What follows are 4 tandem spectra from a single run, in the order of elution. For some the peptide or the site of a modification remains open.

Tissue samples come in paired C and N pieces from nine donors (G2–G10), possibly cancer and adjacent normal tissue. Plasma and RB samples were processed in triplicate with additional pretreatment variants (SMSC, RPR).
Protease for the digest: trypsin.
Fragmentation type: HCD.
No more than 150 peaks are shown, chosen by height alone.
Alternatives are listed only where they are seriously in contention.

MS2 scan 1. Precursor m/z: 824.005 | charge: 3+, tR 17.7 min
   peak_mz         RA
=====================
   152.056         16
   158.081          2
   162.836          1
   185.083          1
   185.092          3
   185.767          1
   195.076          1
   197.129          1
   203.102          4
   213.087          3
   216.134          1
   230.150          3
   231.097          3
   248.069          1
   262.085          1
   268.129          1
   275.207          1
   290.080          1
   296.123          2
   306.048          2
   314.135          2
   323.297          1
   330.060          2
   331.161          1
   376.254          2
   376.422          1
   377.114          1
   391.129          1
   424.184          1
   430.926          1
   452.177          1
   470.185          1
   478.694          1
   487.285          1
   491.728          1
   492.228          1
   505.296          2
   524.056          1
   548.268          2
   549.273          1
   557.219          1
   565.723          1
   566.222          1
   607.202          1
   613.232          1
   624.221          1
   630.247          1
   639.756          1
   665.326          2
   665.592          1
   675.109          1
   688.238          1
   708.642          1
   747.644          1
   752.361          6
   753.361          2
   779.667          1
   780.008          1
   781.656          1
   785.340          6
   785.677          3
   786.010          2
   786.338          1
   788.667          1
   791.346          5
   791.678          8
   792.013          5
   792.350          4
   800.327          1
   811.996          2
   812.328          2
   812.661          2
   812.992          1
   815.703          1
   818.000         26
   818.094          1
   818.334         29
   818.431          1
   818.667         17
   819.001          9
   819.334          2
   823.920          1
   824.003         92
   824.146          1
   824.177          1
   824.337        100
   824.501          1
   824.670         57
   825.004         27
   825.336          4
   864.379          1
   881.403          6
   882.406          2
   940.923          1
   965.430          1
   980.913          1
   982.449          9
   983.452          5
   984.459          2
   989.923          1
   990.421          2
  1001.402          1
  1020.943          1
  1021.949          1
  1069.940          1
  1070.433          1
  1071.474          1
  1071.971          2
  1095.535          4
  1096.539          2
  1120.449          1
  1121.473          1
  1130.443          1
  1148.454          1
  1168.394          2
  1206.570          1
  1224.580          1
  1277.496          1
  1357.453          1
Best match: ETTC(+57.02)S(+79.97)KESNEELTESC(+57.02)ETKK
Posterior probability: 0.55
Close rivals: ETTC(+57.02)SKES(+79.97)NEELTESC(+57.02)ETKK (prob. 0.40)
Observed mass: 2468.993 Da
Fragment ions for the leading candidate: 203.102 is a2+; 213.087 is b2-H2O+; 230.150 is int TK; 231.097 is b2+; 248.069 is int SC(+57.02); 262.085 is int TC(+57.02); 275.207 is y2+; 290.080 is int C(+57.02)E; 314.135 is b3-H2O+; 376.254 is y3+; 377.114 is int ESC(+57.02); 391.129 is int C(+57.02)ET; 487.285 is y4-H2O+; 491.728 is y8++; 492.228 is y8++ isotope; 505.296 is y4+; 548.268 is y9++; 665.326 is y5+; 688.238 is b11++; 752.361 is y6+; 753.361 is y6+ isotope; 791.346 is parent-H3PO4+++; 791.678 is parent-H3PO4+++ isotope; 792.013 is parent-H3PO4+++ 2nd isotope; 792.350 is parent-H3PO4+++ 3rd isotope; 818.000 is parent-H2O+++; 818.334 is parent-H2O+++ isotope; 818.667 is parent-H2O+++ 2nd isotope; 819.001 is parent-H2O+++ 3rd isotope; 824.003 is parent+++; 824.337 is parent+++ isotope; 824.670 is parent+++ 2nd isotope; 825.004 is parent+++ 3rd isotope; 864.379 is y7-NH3+; 881.403 is y7+; 882.406 is y7+ isotope; 940.923 is y16-H3PO4++; 965.430 is y8-NH3+; 980.913 is y16-H2O++; 982.449 is y8+; 983.452 is y8+ isotope; 984.459 is y8+ 2nd isotope; 989.923 is y16++; 990.421 is y16++ isotope; 1020.943 is y17-H3PO4++; 1069.940 is y17++; 1070.433 is y17++ isotope; 1071.474 is y18-H3PO4++; 1071.971 is y18-H3PO4++ isotope; 1095.535 is y9+; 1096.539 is y9+ isotope; 1120.449 is y18++; 1148.454 is b10-H3PO4+; 1206.570 is y10-H2O+; 1224.580 is y10+; 1277.496 is b11-H3PO4+; 1357.453 is b11-H2O+

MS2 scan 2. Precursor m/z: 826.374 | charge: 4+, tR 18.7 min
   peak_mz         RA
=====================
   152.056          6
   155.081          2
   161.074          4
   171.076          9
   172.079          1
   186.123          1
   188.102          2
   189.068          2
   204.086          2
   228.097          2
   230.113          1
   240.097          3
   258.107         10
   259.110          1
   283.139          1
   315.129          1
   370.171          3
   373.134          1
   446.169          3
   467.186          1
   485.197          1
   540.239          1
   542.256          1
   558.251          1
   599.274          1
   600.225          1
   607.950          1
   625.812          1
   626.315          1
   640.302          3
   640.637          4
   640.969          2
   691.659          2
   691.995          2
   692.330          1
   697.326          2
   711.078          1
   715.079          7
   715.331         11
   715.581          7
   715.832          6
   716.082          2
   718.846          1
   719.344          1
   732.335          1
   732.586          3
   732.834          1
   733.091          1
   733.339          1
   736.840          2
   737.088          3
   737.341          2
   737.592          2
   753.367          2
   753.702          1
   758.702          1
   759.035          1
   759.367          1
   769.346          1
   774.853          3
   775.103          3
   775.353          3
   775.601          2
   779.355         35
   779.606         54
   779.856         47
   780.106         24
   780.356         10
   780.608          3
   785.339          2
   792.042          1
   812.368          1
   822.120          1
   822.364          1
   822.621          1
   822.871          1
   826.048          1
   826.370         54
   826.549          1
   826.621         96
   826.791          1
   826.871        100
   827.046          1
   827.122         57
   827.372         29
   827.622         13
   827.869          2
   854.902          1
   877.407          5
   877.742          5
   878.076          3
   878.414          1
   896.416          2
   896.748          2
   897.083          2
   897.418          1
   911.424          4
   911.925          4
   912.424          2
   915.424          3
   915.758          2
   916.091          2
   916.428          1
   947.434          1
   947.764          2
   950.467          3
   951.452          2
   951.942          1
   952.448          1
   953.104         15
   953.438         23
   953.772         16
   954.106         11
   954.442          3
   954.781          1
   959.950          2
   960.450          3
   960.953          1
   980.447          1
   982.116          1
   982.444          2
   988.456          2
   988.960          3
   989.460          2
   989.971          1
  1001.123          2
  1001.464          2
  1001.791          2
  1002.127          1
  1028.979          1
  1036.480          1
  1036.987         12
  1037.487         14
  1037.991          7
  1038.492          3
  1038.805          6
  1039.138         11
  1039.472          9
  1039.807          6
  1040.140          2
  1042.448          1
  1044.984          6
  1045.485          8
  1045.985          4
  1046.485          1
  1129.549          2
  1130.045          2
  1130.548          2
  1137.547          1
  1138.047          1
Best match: GMP(+15.99)GSP(+15.99)GGP(+15.99)GSDGKPGPP(+15.99)GSQGESGRP(+15.99)GPP(+15.99)GPSGPR
Posterior probability: 0.45
Close rivals: GMP(+15.99)GSP(+15.99)GGPGSDGKP(+15.99)GPP(+15.99)GSQGESGRP(+15.99)GPP(+15.99)GPSGPR (prob. 0.10); GMP(+15.99)GSPGGP(+15.99)GSDGKP(+15.99)GPP(+15.99)GSQGESGRP(+15.99)GPP(+15.99)GPSGPR (prob. 0.10); another sequence or form (prob. 0.35)
Observed mass: 3301.467 Da
Fragment ions for the leading candidate: 161.074 is a2+; 189.068 is b2+; 228.097 is int P(+15.99)GG; 240.097 is int P(+15.99)GS-H2O; 258.107 is int P(+15.99)GS; 259.110 is int P(+15.99)GS isotope; 315.129 is int QGE; 373.134 is int P(+15.99)GSD; 446.169 is b5+; 485.197 is int P(+15.99)GSP(+15.99)GG; 540.239 is int PP(+15.99)GSQG; 558.251 is int P(+15.99)GSDGK; 607.950 is y19+++; 625.812 is y13++; 626.315 is y13++ isotope; 640.302 is y20+++; 640.637 is y20+++ isotope; 640.969 is y20+++ 2nd isotope; 691.659 is y22+++; 691.995 is y22+++ isotope; 692.330 is y22+++ 2nd isotope; 718.846 is y15++; 719.344 is y15++ isotope; 753.367 is y24+++; 753.702 is y24+++ isotope; 779.355 is y34++++; 779.606 is y34++++ isotope; 779.856 is y34++++ 2nd isotope; 780.106 is y34++++ 3rd isotope; 822.120 is parent-NH3++++; 822.364 is parent-NH3++++ isotope; 822.621 is parent-NH3++++ 2nd isotope; 822.871 is parent-NH3++++ 3rd isotope; 826.370 is parent++++; 826.621 is parent++++ isotope; 826.871 is parent++++ 2nd isotope; 827.122 is parent++++ 3rd isotope; 854.902 is y18++; 877.407 is y28+++; 877.742 is y28+++ isotope; 878.076 is y28+++ 2nd isotope; 878.414 is y28+++ 3rd isotope; 896.416 is y29+++; 896.748 is y29+++ isotope; 897.083 is y29+++ 2nd isotope; 897.418 is y29+++ 3rd isotope; 911.424 is y19++; 911.925 is y19++ isotope; 912.424 is y19++ 2nd isotope; 915.424 is y30+++; 915.758 is y30+++ isotope; 916.091 is y30+++ 2nd isotope; 916.428 is y30+++ 3rd isotope; 950.467 is y10+; 953.104 is y31+++; 953.438 is y31+++ isotope; 953.772 is y31+++ 2nd isotope; 954.106 is y31+++ 3rd isotope; 959.950 is y20++; 960.450 is y20++ isotope; 960.953 is y20++ 2nd isotope; 982.116 is y32+++; 982.444 is y32+++ isotope; 988.456 is y21++; 988.960 is y21++ isotope; 989.460 is y21++ 2nd isotope; 1001.123 is y33+++; 1001.464 is y33+++ isotope; 1001.791 is y33+++ 2nd isotope; 1002.127 is y33+++ 3rd isotope; 1036.987 is y22++; 1037.487 is y22++ isotope; 1037.991 is y22++ 2nd isotope; 1038.492 is y22++ 3rd isotope; 1038.805 is y34+++; 1039.138 is y34+++ isotope; 1039.472 is y34+++ 2nd isotope; 1039.807 is y34+++ 3rd isotope; 1129.549 is y24++; 1130.045 is y24++ isotope; 1130.548 is y24++ 2nd isotope

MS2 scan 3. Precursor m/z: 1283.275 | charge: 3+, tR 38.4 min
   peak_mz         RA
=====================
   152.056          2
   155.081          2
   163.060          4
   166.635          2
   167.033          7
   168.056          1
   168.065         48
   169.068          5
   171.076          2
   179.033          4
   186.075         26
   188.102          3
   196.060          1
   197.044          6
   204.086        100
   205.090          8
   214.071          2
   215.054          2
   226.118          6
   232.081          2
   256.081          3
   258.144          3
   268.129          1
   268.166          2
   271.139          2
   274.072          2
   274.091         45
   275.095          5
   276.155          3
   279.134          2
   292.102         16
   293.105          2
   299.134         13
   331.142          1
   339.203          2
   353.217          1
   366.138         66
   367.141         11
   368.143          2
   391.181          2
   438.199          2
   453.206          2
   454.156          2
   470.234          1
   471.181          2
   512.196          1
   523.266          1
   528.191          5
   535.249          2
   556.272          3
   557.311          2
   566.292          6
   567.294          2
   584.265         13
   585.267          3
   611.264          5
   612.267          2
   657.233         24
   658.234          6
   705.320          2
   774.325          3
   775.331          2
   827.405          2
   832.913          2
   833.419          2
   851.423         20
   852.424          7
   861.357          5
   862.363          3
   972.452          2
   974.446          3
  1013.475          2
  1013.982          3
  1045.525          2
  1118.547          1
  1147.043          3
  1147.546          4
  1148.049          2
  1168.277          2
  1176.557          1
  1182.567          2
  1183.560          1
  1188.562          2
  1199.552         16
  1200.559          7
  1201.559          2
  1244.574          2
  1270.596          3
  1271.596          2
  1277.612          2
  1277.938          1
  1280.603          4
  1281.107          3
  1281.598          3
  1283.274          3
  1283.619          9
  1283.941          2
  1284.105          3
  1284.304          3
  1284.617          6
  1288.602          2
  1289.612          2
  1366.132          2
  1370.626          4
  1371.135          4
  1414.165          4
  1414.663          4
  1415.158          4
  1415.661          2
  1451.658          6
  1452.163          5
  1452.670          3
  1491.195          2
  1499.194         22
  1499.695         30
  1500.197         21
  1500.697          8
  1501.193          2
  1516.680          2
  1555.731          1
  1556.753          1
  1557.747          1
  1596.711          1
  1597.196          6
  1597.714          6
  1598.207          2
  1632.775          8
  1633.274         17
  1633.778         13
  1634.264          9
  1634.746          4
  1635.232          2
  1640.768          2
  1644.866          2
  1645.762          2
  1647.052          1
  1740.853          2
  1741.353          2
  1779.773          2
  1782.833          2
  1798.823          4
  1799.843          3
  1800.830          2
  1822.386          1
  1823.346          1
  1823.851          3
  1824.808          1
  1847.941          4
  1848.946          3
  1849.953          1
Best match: DGIP(+15.99)GQPGLP(+15.99)GPP(+15.99)GPP(+15.99)GP(+15.99)PGP(+15.99)PGLGGNFAPQLSYGYDEK
Posterior probability: 0.10
Close rivals: DGIP(+15.99)GQPGLP(+15.99)GPP(+15.99)GP(+15.99)PGPP(+15.99)GP(+15.99)PGLGGNFAPQLSYGYDEK (prob. 0.10); DGIP(+15.99)GQPGLP(+15.99)GPP(+15.99)GP(+15.99)PGP(+15.99)PGPP(+15.99)GLGGNFAPQLSYGYDEK (prob. 0.10); another sequence or form (prob. 0.70)
Observed mass: 3846.803 Da
Fragment ions for the leading candidate: 258.144 is a3+; 268.129 is b3-H2O+; 268.166 is int PGL; 276.155 is y2+; 299.134 is int P(+15.99)GQ; 339.203 is int PQL; 391.181 is y3+; 438.199 is b5-H2O+; 453.206 is int P(+15.99)GQPG; 535.249 is int P(+15.99)GPP(+15.99)GP; 556.272 is a6+; 566.292 is int P(+15.99)GQPGL; 567.294 is int P(+15.99)GQPGL isotope; 584.265 is b6+; 585.267 is b6+ isotope; 611.264 is y5+; 612.267 is y5+ isotope; 774.325 is y6+; 775.331 is y6+ isotope; 833.419 is b9-H2O+; 851.423 is b9+; 852.424 is b9+ isotope; 861.357 is y7+; 862.363 is y7+ isotope; 974.446 is y8+; 1013.475 is y19++; 1013.982 is y19++ isotope; 1118.547 is b12+; 1147.043 is y22++; 1147.546 is y22++ isotope; 1148.049 is y22++ 2nd isotope; 1199.552 is y10+; 1200.559 is y10+ isotope; 1201.559 is y10+ 2nd isotope; 1270.596 is y11+; 1271.596 is y11+ isotope; 1277.612 is parent-NH3+++; 1277.938 is parent-NH3+++ isotope; 1280.603 is y25++; 1281.107 is y25++ isotope; 1283.274 is parent+++; 1283.619 is parent+++ isotope; 1288.602 is b14+; 1289.612 is b14+ isotope; 1414.165 is y28++; 1414.663 is y28++ isotope; 1415.158 is y28++ 2nd isotope; 1415.661 is y28++ 3rd isotope; 1499.194 is y30++; 1499.695 is y30++ isotope; 1500.197 is y30++ 2nd isotope; 1500.697 is y30++ 3rd isotope; 1555.731 is b17+; 1632.775 is y33++; 1633.274 is y33++ isotope; 1633.778 is y33++ 2nd isotope; 1645.762 is y15+; 1798.823 is y17-NH3+

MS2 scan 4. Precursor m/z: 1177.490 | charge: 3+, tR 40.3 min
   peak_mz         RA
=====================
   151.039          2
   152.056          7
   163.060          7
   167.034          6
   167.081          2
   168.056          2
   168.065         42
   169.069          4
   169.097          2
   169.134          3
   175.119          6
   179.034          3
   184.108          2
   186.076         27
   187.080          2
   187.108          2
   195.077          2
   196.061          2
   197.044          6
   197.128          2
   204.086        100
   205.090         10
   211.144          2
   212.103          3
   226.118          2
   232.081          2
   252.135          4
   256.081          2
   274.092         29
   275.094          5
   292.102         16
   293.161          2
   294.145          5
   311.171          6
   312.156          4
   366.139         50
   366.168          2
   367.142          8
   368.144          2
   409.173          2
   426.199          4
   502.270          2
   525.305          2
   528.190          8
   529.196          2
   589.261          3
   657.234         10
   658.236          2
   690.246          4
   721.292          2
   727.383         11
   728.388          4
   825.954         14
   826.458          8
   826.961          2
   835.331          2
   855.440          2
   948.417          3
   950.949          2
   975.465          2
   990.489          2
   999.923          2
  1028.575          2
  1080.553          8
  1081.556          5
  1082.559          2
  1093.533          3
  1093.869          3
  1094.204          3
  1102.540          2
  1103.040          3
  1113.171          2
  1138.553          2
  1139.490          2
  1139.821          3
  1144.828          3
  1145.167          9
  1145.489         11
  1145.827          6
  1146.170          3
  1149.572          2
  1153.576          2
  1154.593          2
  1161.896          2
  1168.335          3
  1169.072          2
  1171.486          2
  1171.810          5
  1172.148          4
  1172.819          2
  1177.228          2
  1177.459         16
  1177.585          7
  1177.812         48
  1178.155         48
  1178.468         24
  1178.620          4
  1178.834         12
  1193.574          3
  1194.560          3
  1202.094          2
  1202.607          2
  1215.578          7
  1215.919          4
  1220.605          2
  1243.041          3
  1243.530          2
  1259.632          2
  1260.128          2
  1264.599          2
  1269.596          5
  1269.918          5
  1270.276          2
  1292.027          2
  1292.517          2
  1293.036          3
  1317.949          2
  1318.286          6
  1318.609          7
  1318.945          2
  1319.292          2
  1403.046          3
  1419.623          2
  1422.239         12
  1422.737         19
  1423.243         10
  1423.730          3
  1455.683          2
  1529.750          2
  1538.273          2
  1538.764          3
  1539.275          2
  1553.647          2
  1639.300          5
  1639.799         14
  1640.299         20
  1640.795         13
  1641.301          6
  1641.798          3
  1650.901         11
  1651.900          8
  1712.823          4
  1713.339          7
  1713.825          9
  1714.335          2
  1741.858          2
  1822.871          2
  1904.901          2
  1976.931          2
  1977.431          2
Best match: NPVDYMDLPFSSS(+79.97)PSRS(+79.97)ATAS(+79.97)PQQPQAQQR
Posterior probability: 0.25
Close rivals: NPVDYMDLPFSSS(+79.97)PS(+79.97)RSATAS(+79.97)PQQPQAQQR (prob. 0.25); NPVDYMDLPFS(+79.97)SSPSRS(+79.97)ATAS(+79.97)PQQPQAQQR (prob. 0.10); NPVDYMDLPFS(+79.97)SSPS(+79.97)RSATAS(+79.97)PQQPQAQQR (prob. 0.05); another sequence or form (prob. 0.35)
Observed mass: 3529.448 Da
Fragment ions for the leading candidate: 175.119 is y1+; 184.108 is a2+; 195.077 is b2-NH3+; 212.103 is b2+; 293.161 is b3-H2O+; 294.145 is b3-NH3+; 311.171 is b3+; 409.173 is b4-NH3+; 426.199 is b4+; 502.270 is y4+; 589.261 is b5+; 727.383 is y6+; 728.388 is y6+ isotope; 835.331 is b7+; 855.440 is y7+; 948.417 is b8+; 1080.553 is y9+; 1081.556 is y9+ isotope; 1082.559 is y9+ 2nd isotope; 1144.828 is parent-H3PO4+++; 1145.167 is parent-H3PO4+++ isotope; 1149.572 is y10-H3PO4+; 1171.486 is parent-H2O+++; 1171.810 is parent-NH3+++; 1172.148 is parent-NH3+++ isotope; 1220.605 is y11-H3PO4+; 1243.041 is y22-H3PO4++; 1292.027 is y22++